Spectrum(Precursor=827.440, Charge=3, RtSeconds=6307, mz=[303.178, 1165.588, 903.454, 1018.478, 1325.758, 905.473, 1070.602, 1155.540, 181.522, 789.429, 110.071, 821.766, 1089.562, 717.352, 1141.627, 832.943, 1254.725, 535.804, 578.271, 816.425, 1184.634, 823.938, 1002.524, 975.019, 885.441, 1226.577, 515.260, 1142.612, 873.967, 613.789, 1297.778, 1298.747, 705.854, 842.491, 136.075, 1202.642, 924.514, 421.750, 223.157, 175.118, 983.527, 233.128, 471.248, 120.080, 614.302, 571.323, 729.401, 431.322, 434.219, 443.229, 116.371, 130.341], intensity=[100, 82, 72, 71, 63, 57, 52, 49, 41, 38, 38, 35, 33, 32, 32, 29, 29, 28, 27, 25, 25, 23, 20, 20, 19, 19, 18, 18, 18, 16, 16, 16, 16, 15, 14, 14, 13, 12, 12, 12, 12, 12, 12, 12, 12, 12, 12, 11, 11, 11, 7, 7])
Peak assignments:
y1 +R: 175.118
y2 +Q: 303.178
y4 +PD: 515.260
y6 +TT: 717.352
y7 +V: 816.425
y8 +S: 903.454
y9 +D: 1018.478
y10 +H: 1155.540
y10++: 578.271
y11 +A: 1226.577
y11++: 613.789
y13++ +AL: 705.854
b6: 729.401
b7 +L: 842.491
b7++: 421.750
b9 +LD: 1070.602
b9++: 535.804
b10 +A: 1141.627
b10++: 571.323
b11 +L: 1254.725
b12 +A: 1325.758
b14++ +HD: 789.429
b15++ +S: 832.943
b18++ +VTT: 983.527
b20++ +PD: 1089.562
y8-H2O: 885.441
y8-H2O++: 443.229
b15-H2O++: 823.938
b16-NH3++: 873.967
b18-NH3++: 975.019
p-NH3+++: 821.766
immonium H: 110.071
immonium F: 120.080
Candidate: RPTLFNLLDALAHDSVTTPDQR (fairly confident, 90%)
Modifications: none | Formula: C108H174N32O35 | Backbone bonds with an ion: 13 of 21 | Taxon: Toxoplasma gondii | Neutral mass: 2479.298 Da

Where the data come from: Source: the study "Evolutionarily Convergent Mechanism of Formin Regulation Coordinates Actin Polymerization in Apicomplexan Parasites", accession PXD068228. Sample organism: Toxoplasma gondii ME49. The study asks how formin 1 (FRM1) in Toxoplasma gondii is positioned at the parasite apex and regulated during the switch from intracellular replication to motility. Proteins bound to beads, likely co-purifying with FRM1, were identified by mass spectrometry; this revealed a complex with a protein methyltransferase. Sample conditions: strain: ME49; extract: in-gel tryptic digest. Proteolytic enzyme: trypsin. The instrument was Orbitrap Eclipse.